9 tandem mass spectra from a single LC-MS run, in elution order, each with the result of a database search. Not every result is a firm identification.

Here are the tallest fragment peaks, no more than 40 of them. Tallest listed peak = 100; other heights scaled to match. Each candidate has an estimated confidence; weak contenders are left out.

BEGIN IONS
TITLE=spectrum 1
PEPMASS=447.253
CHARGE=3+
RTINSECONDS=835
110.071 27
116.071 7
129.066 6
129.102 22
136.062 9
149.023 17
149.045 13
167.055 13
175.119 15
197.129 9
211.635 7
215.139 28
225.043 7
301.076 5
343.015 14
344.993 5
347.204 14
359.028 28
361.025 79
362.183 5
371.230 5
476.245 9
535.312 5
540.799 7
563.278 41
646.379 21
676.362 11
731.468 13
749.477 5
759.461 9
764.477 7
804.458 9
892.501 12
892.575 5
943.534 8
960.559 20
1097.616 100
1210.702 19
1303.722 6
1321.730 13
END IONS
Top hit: EIHRKLSEATR, probability 99%
Monoisotopic mass: 1338.7368 Da; Stretches of unproven order: A9-T10
Assigned peaks: [(110.071, "Imm-H"), (175.119, "y1"), (215.139, "a2"), (347.204, "y3"), (362.183, "b3-H2O"), (476.245, "y4"), (540.799, "y9-NH3^2"), (563.278, "y5"), (646.379, "b5-H2O"), (676.362, "y6"), (759.461, "b6-H2O"), (804.458, "y7"), (943.534, "y8-NH3"), (960.559, "y8"), (1097.616, "y9"), (1210.702, "y10")]

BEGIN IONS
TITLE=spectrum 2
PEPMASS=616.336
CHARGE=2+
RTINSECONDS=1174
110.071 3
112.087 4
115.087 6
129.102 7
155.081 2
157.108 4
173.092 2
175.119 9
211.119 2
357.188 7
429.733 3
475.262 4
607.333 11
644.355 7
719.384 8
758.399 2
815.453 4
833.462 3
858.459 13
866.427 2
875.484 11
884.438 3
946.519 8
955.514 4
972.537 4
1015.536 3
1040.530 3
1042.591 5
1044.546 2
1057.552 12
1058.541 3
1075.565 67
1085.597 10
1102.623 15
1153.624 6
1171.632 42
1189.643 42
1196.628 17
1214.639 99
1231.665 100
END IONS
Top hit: EARPFRGSVGR, probability 90%
Monoisotopic mass: 1230.6582 Da; Stretches of unproven order: A2-R3, P4-R6, G7-G10
Assigned peaks: [(112.087, "Imm-R-NH3"), (157.108, "y1-H2O"), (173.092, "a2"), (175.119, "y1"), (357.188, "b3"), (429.733, "y8-NH3^2"), (475.262, "y5"), (607.333, "p-H2O^2"), (858.459, "y8-NH3"), (875.484, "y8"), (884.438, "b8-NH3"), (1040.530, "b10-NH3"), (1057.552, "b10"), (1085.597, "y10-NH3"), (1102.623, "y10"), (1231.665, "p")]

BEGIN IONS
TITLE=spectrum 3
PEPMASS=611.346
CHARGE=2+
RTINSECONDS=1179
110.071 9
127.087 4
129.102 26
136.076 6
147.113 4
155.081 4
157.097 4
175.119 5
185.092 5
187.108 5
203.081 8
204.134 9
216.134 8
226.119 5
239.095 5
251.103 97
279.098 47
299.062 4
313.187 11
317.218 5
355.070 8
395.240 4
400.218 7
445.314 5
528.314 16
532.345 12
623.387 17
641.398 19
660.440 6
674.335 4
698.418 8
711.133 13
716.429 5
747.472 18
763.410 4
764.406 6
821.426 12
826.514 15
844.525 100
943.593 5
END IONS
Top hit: DYVPSKSKIGK, probability 99%
Monoisotopic mass: 1220.6765 Da; Stretches of unproven order: D1-Y2
Assigned peaks: [(129.102, "y1-H2O"), (136.076, "Imm-Y"), (147.113, "y1"), (157.097, "internal-PS-CO"), (185.092, "internal-PS"), (187.108, "y2-NH3"), (204.134, "y2"), (216.134, "internal-SK"), (251.103, "a2"), (279.098, "b2"), (313.187, "internal-PSK"), (317.218, "y3"), (400.218, "internal-PSKS"), (445.314, "y4"), (528.314, "internal-PSKSK"), (532.345, "y5"), (641.398, "internal-PSKSKI"), (660.440, "y6"), (747.472, "y7"), (826.514, "y8-H2O"), (844.525, "y8"), (943.593, "y9")]

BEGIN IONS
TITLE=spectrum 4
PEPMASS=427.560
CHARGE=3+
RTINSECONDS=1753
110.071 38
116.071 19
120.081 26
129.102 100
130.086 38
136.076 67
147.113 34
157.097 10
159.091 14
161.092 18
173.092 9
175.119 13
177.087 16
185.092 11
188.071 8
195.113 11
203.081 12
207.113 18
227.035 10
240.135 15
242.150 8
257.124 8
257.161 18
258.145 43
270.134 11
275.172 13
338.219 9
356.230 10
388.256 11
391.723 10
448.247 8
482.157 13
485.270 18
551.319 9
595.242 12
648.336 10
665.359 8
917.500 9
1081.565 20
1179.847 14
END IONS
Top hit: KVQEMNYIQK, probability 99%
Monoisotopic mass: 1279.6595 Da; Stretches of unproven order: K1-Q3
Assigned peaks: [(129.102, "y1-H2O"), (130.086, "y1-NH3"), (136.076, "Imm-Y"), (147.113, "y1"), (257.161, "y2-H2O"), (258.145, "y2-NH3"), (275.172, "y2"), (338.219, "b3-H2O"), (356.230, "b3"), (388.256, "y3"), (485.270, "b4"), (551.319, "y4"), (648.336, "y5-NH3"), (665.359, "y5")]

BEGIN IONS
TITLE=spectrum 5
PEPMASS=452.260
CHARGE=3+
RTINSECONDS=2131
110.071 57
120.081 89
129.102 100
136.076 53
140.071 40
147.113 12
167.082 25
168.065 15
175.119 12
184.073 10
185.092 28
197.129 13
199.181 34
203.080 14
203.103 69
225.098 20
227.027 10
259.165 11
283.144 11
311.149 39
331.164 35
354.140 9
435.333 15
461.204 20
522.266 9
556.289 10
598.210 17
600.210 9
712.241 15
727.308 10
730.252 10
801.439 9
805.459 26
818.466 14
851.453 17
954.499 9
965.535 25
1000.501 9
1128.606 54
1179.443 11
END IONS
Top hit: IIYFARKANMK, probability 90%
Monoisotopic mass: 1353.7591 Da; Stretches of unproven order: A5-M10
Assigned peaks: [(120.081, "Imm-F"), (129.102, "y1-H2O"), (136.076, "Imm-Y"), (147.113, "y1"), (199.181, "a2"), (556.289, "y9-NH3^2"), (801.439, "y7-NH3"), (818.466, "y7"), (965.535, "y8"), (1128.606, "y9")]

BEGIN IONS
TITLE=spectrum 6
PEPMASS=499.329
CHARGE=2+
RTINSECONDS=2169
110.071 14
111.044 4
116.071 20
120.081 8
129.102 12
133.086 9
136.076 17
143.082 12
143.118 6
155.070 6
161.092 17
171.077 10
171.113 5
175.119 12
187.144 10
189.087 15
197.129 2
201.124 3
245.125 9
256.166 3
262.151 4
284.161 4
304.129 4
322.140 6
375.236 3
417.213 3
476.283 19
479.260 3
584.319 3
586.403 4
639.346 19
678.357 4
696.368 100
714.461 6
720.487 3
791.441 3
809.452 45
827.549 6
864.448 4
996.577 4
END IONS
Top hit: LGLQLAKVR, probability 75%; AVLQAVIKR, probability 10%
Different peptides fit this precursor.
Assigned peaks (first sequence): [(143.118, "a2"), (171.113, "b2"), (175.119, "y1"), (586.403, "y5"), (714.461, "y6"), (827.549, "y7")]
Likely co-fragmented peptide: STLGYTISR [z=2] - b2 189.087, y2 262.151, y3 375.236, y4 476.283, y5 639.346, y6 696.368, y7 809.452

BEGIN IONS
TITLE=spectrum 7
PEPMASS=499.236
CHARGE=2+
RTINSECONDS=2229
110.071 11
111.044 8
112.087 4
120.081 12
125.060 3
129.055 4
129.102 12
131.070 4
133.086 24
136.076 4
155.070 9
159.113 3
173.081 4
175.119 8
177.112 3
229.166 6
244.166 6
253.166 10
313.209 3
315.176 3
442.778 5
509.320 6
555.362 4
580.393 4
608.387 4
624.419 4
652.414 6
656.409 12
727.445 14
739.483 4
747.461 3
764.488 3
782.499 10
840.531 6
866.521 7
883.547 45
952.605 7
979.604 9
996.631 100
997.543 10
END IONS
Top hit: VSSSFDMPK, probability 60%
Assigned peaks: [(120.081, "Imm-F"), (129.102, "y1-H2O"), (159.113, "a2"), (244.166, "y2")]
Likely co-fragmented peptide: IRAPAVRTL [z=2] - b5 509.320, b6 608.387, y6 656.409, y7 727.445, b7 764.488, y8 883.547

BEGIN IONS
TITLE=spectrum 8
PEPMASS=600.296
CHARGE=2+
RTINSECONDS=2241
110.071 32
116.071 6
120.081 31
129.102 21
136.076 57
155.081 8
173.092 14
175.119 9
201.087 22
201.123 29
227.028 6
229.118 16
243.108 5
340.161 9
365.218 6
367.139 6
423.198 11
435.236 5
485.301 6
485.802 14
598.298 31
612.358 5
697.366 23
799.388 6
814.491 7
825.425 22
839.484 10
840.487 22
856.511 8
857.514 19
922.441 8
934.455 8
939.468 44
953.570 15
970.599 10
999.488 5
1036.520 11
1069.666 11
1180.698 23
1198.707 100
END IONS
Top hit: YPNQVYYRP, probability 99%
Monoisotopic mass: 1198.5771 Da; Stretches of unproven order: Y7-R8
Assigned peaks: [(116.071, "y1"), (136.076, "Imm-Y"), (340.161, "internal-PNQ"), (435.236, "y3"), (598.298, "y4"), (697.366, "y5"), (825.425, "y6"), (922.441, "y7-NH3"), (939.468, "y7"), (1036.520, "y8")]

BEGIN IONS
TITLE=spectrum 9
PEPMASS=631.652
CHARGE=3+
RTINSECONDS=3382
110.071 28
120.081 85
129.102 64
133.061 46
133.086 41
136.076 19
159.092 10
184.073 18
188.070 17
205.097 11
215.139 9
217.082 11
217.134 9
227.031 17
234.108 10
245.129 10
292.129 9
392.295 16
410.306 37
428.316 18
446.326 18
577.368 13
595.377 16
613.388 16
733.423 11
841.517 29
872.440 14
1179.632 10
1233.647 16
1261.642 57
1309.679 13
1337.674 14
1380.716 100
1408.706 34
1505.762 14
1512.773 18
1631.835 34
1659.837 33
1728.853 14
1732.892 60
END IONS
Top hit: FPFQFGRDRVSAPPGTN, probability 90%
Monoisotopic mass: 1891.9329 Da; Stretches of unproven order: F1-P2, F3-S11, P14-G15
Assigned peaks: [(120.081, "Imm-F"), (133.061, "y1"), (217.082, "y2-NH3"), (217.134, "a2"), (234.108, "y2"), (245.129, "b2"), (872.440, "b16-NH3^2"), (1309.679, "a11"), (1337.674, "b11"), (1380.716, "a12"), (1408.706, "b12"), (1505.762, "b13"), (1631.835, "a15"), (1659.837, "b15"), (1728.853, "y16-NH3")]

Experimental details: The sample was prepared from Homo sapiens. Enzyme: none (no digestion step). Acquisition instrument: orbitrap.